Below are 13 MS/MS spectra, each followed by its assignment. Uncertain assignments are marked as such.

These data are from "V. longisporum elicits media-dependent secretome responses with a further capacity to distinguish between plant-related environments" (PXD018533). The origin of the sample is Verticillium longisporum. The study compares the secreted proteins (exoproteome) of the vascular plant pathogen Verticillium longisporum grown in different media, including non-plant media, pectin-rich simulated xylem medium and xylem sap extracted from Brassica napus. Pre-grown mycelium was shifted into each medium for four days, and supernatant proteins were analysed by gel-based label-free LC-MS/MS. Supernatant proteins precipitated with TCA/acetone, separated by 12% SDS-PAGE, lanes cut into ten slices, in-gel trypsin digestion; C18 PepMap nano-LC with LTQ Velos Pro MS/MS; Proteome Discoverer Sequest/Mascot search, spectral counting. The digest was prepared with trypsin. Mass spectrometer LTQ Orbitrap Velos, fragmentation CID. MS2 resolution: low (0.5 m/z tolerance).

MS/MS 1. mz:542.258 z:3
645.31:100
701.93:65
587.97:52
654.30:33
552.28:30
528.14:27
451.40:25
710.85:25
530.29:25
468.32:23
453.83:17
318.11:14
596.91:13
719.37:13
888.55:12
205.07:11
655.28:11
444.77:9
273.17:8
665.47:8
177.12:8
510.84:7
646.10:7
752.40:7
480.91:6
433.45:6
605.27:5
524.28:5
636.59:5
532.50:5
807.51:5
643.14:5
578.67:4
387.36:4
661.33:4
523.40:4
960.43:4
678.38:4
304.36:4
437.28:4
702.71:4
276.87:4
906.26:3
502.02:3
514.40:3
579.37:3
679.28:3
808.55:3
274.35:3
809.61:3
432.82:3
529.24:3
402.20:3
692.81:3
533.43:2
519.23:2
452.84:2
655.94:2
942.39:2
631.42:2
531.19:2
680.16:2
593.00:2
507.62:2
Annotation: 177.12 = a2, 205.07 = b2, 318.11 = b3, 444.77 = y8-H2O++, 451.40 = y3, 453.83 = y8++, 510.84 = y9++, 528.14 = b11-H2O++, 530.29 = b5-H2O or y10-H2O++, 552.28 = y4, 587.97 = b12++, 596.91 = y11++, 605.27 = b6, 645.31 = y12-H2O++, 654.30 = y12++, 661.33 = b13++, 665.47 = y5, 701.93 = y13-H2O++, 710.85 = y13++, 719.37 = b7, 752.40 = y6, 888.55 = y8-H2O, 960.43 = b10
Candidate peptides:
  GFIDN(+0.98)GNPGSITFER (confidence 95%)
Calculated mass: 1623.7529 Da; Bond coverage: 10 of 14; Measured neutral mass: 1623.752 Da; Stretches of unproven order: G1-F2, N5-G6, P8-G9, E14-R15

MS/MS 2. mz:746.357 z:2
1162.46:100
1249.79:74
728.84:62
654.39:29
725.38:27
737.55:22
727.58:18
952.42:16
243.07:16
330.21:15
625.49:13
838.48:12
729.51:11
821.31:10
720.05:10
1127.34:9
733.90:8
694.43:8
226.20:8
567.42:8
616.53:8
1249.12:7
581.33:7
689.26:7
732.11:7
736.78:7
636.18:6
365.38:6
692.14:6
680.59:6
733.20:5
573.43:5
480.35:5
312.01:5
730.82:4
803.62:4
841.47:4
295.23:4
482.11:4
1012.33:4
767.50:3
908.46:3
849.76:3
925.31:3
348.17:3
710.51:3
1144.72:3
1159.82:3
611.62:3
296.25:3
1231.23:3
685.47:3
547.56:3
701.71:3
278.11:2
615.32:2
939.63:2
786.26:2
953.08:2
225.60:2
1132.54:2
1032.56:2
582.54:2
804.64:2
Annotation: 226.20 = b2-NH3, 243.07 = b2, 330.21 = b3, 348.17 = y2-NH3, 365.38 = y2, 480.35 = y3, 567.42 = y4, 625.49 = y11++, 654.39 = y5 or b6, 725.38 = y6, 737.55 = prec-H2O++, 767.50 = b7, 821.31 = y7-NH3 or b8-NH3, 838.48 = y7 or b8, 908.46 = b9-NH3, 952.42 = y8, 1127.34 = b11, 1144.72 = y10-H2O, 1162.46 = y10, 1249.79 = y11
Candidate peptides:
  NQSPINLASSDW(+31.99)K (confidence 90%)
Calculated mass: 1490.7001 Da; Bond coverage: 7 of 12; Measured neutral mass: 1490.699 Da; Stretches of unproven order: N1-Q2, P4-I5, N6-L7, A8-S9, W12-K13

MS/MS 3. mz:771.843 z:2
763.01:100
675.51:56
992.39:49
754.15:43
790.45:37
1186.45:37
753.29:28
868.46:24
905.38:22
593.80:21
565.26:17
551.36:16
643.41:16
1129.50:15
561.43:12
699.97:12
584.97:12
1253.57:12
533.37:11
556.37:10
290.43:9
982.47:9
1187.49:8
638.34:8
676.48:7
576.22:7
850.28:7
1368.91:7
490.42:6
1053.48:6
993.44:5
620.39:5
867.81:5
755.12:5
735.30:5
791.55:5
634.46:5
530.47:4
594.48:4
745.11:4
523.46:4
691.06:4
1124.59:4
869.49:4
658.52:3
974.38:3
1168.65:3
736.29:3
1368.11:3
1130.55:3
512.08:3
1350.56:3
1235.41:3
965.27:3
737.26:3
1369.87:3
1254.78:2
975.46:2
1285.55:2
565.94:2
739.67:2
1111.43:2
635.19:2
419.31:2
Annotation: 419.31 = y3, 523.46 = a6, 533.37 = b6-H2O, 551.36 = b6, 556.37 = y10-H2O++, 561.43 = y5, 565.26 = y10++, 584.97 = y11-H2O++, 593.80 = y11++, 620.39 = b7-H2O, 638.34 = b7, 643.41 = y12++, 675.51 = y6, 676.48 = y6 M+1, 699.97 = y13++, 735.30 = b8-H2O, 736.29 = b8-H2O M+1, 753.29 = b8, 763.01 = prec-H2O++, 790.45 = y7, 791.55 = y7 M+1, 868.46 = b9, 869.49 = b9 M+1, 905.38 = y8, 974.38 = y9-H2O, 982.47 = b10, 992.39 = y9, 993.44 = y9 M+1, 1053.48 = b11, 1111.43 = y10-H2O, 1124.59 = b12, 1129.50 = y10, 1130.55 = y10 M+1, 1168.65 = y11-H2O, 1186.45 = y11, 1187.49 = y11 M+1, 1253.57 = b13, 1285.55 = y12, 1350.56 = b14-H2O
Candidate peptides:
  GSLVGHSDN(+0.98)NAAEDR (confidence 90%)
  GSLVGHSDNN(+0.98)AAEDR (confidence 10%)
The site of the modification is ambiguous.
Calculated mass: 1541.6706 Da; Bond coverage: 12 of 14; Measured neutral mass: 1541.671 Da; Stretches of unproven order: G1-S2, D14-R15

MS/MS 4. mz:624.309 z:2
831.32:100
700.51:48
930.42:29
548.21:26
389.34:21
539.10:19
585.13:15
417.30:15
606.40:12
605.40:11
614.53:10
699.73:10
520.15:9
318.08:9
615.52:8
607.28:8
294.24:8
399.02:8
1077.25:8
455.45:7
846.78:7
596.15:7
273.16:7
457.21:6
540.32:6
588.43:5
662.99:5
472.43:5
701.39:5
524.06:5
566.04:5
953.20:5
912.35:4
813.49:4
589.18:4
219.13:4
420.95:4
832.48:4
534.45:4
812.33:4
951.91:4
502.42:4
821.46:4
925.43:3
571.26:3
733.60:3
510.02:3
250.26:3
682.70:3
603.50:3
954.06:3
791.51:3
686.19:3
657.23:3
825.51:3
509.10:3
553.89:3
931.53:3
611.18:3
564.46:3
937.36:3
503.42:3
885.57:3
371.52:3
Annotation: 294.24 = y2, 318.08 = b3, 389.34 = a4, 417.30 = b4, 457.21 = y3, 539.10 = y8++, 548.21 = b5, 585.13 = y4, 700.51 = y5, 701.39 = y5 M+1, 791.51 = b7, 831.32 = y6, 832.48 = y6 M+1, 930.42 = y7, 931.53 = y7 M+1, 937.36 = b8-NH3
Candidate peptides:
  LGFVMN(+0.98)QYFK (confidence 95%)
Calculated mass: 1246.6056 Da; Bond coverage: 7 of 9; Measured neutral mass: 1246.603 Da; Stretches of unproven order: L1-G2, F9-K10

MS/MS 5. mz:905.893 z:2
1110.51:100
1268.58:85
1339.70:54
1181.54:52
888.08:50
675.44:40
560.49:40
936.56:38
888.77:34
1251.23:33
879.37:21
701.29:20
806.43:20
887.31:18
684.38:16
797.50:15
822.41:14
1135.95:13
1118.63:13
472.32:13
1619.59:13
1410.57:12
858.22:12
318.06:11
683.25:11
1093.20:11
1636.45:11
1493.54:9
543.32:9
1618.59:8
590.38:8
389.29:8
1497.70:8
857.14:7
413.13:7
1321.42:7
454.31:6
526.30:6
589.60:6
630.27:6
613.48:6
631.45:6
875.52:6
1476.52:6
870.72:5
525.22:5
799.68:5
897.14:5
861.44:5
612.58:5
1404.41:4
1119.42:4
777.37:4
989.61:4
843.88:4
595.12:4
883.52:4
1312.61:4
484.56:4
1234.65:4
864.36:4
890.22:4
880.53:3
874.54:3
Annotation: none made
Candidate peptides: unidentified
Measured neutral mass: 1809.771 Da

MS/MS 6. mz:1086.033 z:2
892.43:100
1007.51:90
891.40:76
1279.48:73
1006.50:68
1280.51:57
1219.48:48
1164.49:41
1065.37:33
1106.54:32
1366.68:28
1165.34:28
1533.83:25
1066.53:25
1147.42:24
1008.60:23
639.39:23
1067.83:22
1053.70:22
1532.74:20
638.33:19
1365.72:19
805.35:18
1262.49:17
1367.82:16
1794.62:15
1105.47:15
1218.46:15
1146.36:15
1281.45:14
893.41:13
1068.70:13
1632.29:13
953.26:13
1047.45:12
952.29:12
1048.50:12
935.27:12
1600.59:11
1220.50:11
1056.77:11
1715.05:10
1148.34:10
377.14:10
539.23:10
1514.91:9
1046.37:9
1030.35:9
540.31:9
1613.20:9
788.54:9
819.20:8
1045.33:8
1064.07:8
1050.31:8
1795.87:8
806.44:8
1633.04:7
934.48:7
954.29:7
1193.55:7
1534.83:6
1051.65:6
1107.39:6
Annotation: 377.14 = y3, 639.39 = y5, 805.35 = b7, 806.44 = b7 M+1, 892.43 = y8, 893.41 = y8 M+1, 934.48 = b8-H2O, 935.27 = b8-NH3, 952.29 = b8, 1007.51 = y9, 1008.60 = y9 M+1, 1047.45 = b9-H2O, 1065.37 = b9, 1066.53 = b9 M+1, 1106.54 = y10, 1107.39 = y10 M+1, 1147.42 = b10-NH3, 1148.34 = b10-NH3 M+1, 1164.49 = b10, 1165.34 = b10 M+1, 1219.48 = y11, 1220.50 = y11 M+1, 1262.49 = b11-NH3, 1279.48 = b11, 1280.51 = b11 M+1, 1366.68 = y12, 1367.82 = y12 M+1, 1532.74 = b14, 1600.59 = y14, 1715.05 = y15
Candidate peptides:
  LDDLNSFFIVDPGVVYN(+0.98)DK (confidence 85%)
Calculated mass: 2170.0470 Da; Bond coverage: 9 of 18; Measured neutral mass: 2170.051 Da; Stretches of unproven order: L1-L4, S6-F7, P12-V14, V15-Y16, N17-K19

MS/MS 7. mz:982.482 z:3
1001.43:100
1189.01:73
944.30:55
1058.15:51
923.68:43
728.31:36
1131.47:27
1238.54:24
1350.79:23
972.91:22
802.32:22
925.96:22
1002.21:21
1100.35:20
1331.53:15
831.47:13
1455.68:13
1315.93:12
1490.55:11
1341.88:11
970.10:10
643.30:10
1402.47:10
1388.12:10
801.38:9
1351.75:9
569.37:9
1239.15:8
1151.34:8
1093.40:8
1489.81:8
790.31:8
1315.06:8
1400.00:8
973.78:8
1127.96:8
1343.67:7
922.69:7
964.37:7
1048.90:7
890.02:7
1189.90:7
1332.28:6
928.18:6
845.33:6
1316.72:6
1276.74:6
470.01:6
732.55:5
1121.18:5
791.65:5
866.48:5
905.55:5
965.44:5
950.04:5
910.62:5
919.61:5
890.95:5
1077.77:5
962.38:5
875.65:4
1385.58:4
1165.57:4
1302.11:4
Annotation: 470.01 = b5, 569.37 = b6, 728.31 = y12++, 802.32 = y13++, 831.47 = b8, 866.48 = y14++, 923.68 = y15++, 925.96 = y24+++, 944.30 = b9, 972.91 = y16++, 1001.43 = b10 or y17++, 1048.90 = y18-H2O++, 1058.15 = y18++, 1100.35 = b11, 1131.47 = y19++, 1189.01 = y20++, 1238.54 = y21++, 1331.53 = y23++, 1388.12 = y24++, 1400.00 = b25++, 1455.68 = y12, 1490.55 = b14
Candidate peptides:
  AVIDAVDFLGVNEFPYYENDKGN(+0.98)NIK (confidence 35%)
  AVIDAVDFLGVNEFPYYEN(+0.98)DKGNNIK (confidence 30%)
  AVIDAVDFLGVNEFPYYENDKGNN(+0.98)IK (confidence 25%)
The site of the modification is ambiguous.
Measured neutral mass: 2944.424 Da

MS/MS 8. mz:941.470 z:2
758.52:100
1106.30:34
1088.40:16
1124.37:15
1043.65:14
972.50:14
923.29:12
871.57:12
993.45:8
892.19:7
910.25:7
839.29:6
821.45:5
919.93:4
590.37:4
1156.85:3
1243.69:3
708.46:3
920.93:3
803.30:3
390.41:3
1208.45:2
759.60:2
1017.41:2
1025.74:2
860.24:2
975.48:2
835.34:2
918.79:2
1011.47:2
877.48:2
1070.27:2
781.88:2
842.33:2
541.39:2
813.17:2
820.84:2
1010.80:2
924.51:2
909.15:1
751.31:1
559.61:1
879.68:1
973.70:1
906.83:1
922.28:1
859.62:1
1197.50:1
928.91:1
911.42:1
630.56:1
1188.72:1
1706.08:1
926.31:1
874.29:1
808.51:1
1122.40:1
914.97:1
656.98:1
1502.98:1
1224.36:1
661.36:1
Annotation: 390.41 = y4, 590.37 = y6, 708.46 = b6-H2O, 758.52 = y8, 759.60 = y8 M+1, 821.45 = b7-H2O, 839.29 = b7, 871.57 = y9, 910.25 = b8, 911.42 = b8 M+1, 972.50 = y10, 993.45 = b9-H2O, 1025.74 = y11-H2O, 1043.65 = y11, 1124.37 = b10, 1156.85 = y12, 1243.69 = y13
Candidate peptides:
  TYDGW(+15.99)SLATIPASIASGR (confidence 70%)
Measured neutral mass: 1880.925 Da

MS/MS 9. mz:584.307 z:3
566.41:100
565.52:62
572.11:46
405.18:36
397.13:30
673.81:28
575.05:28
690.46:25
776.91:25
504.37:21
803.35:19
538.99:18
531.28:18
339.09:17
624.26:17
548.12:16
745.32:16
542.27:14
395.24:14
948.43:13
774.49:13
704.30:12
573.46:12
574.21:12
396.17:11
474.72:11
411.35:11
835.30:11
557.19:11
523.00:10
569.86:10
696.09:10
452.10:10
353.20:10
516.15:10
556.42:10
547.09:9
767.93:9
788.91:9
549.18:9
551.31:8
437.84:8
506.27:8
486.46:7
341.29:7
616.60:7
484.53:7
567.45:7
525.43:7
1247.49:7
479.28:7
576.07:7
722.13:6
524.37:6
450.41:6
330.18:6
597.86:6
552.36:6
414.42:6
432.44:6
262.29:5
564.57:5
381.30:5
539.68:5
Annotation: 397.13 = b4-H2O, 405.18 = y3, 474.72 = b9++, 504.37 = y4, 524.37 = y9++, 531.28 = b10++, 557.19 = b6, 597.86 = y10++, 624.26 = b12++ or y11-H2O++, 673.81 = b13++, 704.30 = b7, 745.32 = b14++, 767.93 = y14-H2O++, 776.91 = y14++, 788.91 = b15++, 803.35 = y7, 835.30 = b8, 948.43 = b9, 1247.49 = b12
Candidate peptides:
  VVDTAAFMLIDAVE(+14.02)SR (confidence 90%)
Calculated mass: 1749.8971 Da; Bond coverage: 10 of 15; Measured neutral mass: 1749.899 Da; Stretches of unproven order: D3-A6, D11-A12

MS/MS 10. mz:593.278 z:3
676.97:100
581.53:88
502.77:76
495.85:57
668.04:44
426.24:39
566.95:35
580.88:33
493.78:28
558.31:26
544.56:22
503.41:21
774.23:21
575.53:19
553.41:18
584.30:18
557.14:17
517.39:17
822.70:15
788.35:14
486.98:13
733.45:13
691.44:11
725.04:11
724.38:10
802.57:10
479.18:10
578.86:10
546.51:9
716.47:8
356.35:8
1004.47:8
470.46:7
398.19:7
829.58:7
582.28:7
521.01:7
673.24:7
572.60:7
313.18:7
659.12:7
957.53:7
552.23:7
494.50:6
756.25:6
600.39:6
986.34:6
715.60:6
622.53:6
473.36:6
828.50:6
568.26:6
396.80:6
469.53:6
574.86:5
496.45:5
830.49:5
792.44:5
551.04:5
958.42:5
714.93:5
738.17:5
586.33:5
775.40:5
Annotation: none made
Candidate peptides: unassigned
Measured neutral mass: 1776.812 Da

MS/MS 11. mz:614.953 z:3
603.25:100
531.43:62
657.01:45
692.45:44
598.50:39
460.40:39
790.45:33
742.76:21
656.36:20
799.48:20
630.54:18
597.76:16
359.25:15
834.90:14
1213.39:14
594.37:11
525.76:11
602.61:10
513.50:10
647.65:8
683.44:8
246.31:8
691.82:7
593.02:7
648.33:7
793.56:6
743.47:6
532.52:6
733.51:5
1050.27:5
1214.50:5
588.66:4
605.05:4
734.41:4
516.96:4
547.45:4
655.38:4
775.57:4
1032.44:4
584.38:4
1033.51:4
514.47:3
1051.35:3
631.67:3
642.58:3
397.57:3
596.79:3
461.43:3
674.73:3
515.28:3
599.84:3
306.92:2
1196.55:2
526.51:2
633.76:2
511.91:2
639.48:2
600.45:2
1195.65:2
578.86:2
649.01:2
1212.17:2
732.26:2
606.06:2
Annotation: 246.31 = y2, 359.25 = y3, 460.40 = y4, 461.43 = y4 M+1, 513.50 = y5-H2O, 525.76 = b9++, 531.43 = y5, 532.52 = y5 M+1, 598.50 = b10-H2O++, 630.54 = y6, 631.67 = y6 M+1, 656.36 = y11-H2O++, 657.01 = b11++, 683.44 = b12-H2O++, 692.45 = b12++, 732.26 = b6, 742.76 = b13++, 775.57 = y7-H2O, 790.45 = b14-H2O++, 793.56 = y7, 799.48 = b14++ or y14-H2O++, 834.90 = b15++, 1032.44 = b9-H2O, 1196.55 = b10-NH3, 1213.39 = b10, 1214.50 = b10 M+1
Candidate peptides:
  LNGNDW(+31.99)C(+57.02)GTYVATIAR (confidence 80%)
Measured neutral mass: 1841.837 Da

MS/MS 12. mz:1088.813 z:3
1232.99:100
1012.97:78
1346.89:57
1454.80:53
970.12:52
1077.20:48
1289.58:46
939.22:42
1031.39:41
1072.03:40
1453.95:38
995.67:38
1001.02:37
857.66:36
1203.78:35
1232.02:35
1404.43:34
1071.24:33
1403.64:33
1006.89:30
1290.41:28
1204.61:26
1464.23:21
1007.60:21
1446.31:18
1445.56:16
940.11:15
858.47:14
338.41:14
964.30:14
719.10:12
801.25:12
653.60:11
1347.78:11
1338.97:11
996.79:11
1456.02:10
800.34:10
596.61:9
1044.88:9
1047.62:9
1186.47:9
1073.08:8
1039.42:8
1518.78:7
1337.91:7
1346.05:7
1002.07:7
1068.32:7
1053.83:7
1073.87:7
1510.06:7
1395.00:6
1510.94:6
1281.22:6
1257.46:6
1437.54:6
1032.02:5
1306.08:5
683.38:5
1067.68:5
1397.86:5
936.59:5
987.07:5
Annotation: 338.41 = y2, 596.61 = y10++, 653.60 = y11++, 683.38 = y5, 719.10 = y12++, 800.34 = y13++, 857.66 = y14++, 939.22 = y15++, 970.12 = y25+++, 995.67 = y16++, 1012.97 = y26+++, 1031.39 = y17++, 1047.62 = y8, 1072.03 = b19-H2O++, 1186.47 = b11-H2O, 1203.78 = y20++, 1232.02 = y21++, 1257.46 = b12-H2O, 1289.58 = y22++, 1346.89 = y23++, 1403.64 = y24++, 1445.56 = y25-H2O++ or y25-NH3++, 1453.95 = y25++, 1464.23 = b26++, 1518.78 = y26++
Candidate peptides:
  DIETNNN(+0.98)GPFTALYNYMNSGHVQTEDYR (confidence 55%)
  DIETNNNGPFTALYN(+0.98)YMNSGHVQTEDYR (confidence 10%)
  DIETNNNGPFTALYNYMNSGHVQ(+0.98)TEDYR (confidence 5%)
  DIETNNNGPFTALYNYMN(+0.98)SGHVQTEDYR (confidence 5%)
The site of the modification is ambiguous.
Measured neutral mass: 3263.417 Da

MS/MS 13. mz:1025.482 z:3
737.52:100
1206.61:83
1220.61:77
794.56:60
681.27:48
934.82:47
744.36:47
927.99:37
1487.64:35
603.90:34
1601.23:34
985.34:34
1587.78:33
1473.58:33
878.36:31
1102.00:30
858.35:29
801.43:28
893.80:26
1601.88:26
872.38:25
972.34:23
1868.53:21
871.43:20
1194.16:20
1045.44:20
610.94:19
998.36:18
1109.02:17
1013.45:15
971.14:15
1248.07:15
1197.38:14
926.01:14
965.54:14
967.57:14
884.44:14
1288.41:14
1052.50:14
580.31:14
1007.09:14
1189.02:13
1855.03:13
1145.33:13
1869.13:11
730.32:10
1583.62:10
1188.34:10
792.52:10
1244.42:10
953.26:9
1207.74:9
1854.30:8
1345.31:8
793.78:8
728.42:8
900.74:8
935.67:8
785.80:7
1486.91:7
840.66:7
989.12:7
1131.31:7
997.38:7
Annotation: 580.31 = y5, 603.90 = y11++, 681.27 = y6, 728.42 = y14-H2O++, 737.52 = y14++, 744.36 = b14++, 792.52 = b15-H2O++, 794.56 = y15++ or y7, 801.43 = b15++, 858.35 = y16++, 872.38 = b9, 878.36 = b17++, 893.80 = y17++, 926.01 = b18-H2O++, 934.82 = b18++, 965.54 = y18++, 967.57 = b10-H2O, 985.34 = b10, 1045.44 = y19++, 1102.00 = y20++, 1145.33 = b11, 1197.38 = b23++, 1206.61 = y11, 1207.74 = y11 M+1, 1244.42 = y23++, 1248.07 = b24++, 1288.41 = b12, 1473.58 = y14, 1487.64 = b14, 1583.62 = b15-H2O, 1587.78 = y15, 1601.88 = b15
Candidate peptides:
  LSGE(+14.02)DADGLLC(+57.02)E(+14.02)AQNPGLPSEVITC(+57.02)GESK (confidence 40%)
  LSGEDADGLLC(+57.02)E(+14.02)AQNPGLPSE(+14.02)VITC(+57.02)GESK (confidence 15%)
  LSGED(+14.02)ADGLLC(+57.02)E(+14.02)AQNPGLPSEVITC(+57.02)GESK (confidence 10%)
  LSGE(+14.02)DADGLLC(+57.02)EAQNPGLPSE(+14.02)VITC(+57.02)GESK (confidence 5%)
The site of the modification is ambiguous.
Measured neutral mass: 3073.424 Da